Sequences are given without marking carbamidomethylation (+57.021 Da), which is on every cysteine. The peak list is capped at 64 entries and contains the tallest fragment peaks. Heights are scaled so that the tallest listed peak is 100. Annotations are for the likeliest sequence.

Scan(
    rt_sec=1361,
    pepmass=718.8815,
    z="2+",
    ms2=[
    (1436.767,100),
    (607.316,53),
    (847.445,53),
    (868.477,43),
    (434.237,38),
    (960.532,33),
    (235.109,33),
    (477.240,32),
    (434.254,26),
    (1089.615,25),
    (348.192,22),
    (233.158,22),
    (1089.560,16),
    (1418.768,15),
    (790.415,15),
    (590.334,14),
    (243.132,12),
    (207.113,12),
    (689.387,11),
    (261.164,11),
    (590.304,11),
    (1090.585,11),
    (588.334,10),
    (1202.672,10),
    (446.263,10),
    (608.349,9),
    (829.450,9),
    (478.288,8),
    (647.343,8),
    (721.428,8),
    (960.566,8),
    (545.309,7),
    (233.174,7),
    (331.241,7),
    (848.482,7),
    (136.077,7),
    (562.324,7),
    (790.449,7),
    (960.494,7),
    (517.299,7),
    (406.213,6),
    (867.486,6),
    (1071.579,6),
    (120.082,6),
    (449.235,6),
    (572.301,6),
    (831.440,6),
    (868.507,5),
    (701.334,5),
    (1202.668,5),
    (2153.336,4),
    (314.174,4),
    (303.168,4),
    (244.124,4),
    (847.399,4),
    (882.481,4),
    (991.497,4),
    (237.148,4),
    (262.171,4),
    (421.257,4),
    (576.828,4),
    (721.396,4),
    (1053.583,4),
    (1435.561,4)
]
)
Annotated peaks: 136.08 is Y immonium; 207.11 is a2; 235.11 is b2; 331.24 is y3; 348.19 is b3; 446.26 is y4; 477.24 is b4; 517.30 is y5; 572.30 is b5-H2O; 588.33 is y6; 647.34 is b6; 689.39 is y7; 790.42 is y8; 829.45 is y9-H2O; 831.44 is b8-H2O; 847.45 is y9; 960.53 is y10; 991.50 is b10; 1071.58 is y11-H2O; 1089.56 is y11; 1202.67 is y12; 1436.77 is prec
Matches:
#1 AYIEIGTTAADLAK (confidence 99%)
Mods: none | Formula: C64H105N15O22 | Calculated monoisotopic mass: 1435.7559 Da | Cleavages seen: 10 of 13

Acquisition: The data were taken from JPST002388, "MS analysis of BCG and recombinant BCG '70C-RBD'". The sample: organism: Mycobacterium bovis BCG; medium: Sauton medium; extract: SDS-PAGE gel band, in-gel trypsin digest. The digest was prepared with trypsin. Source instrument: TripleTOF 5600.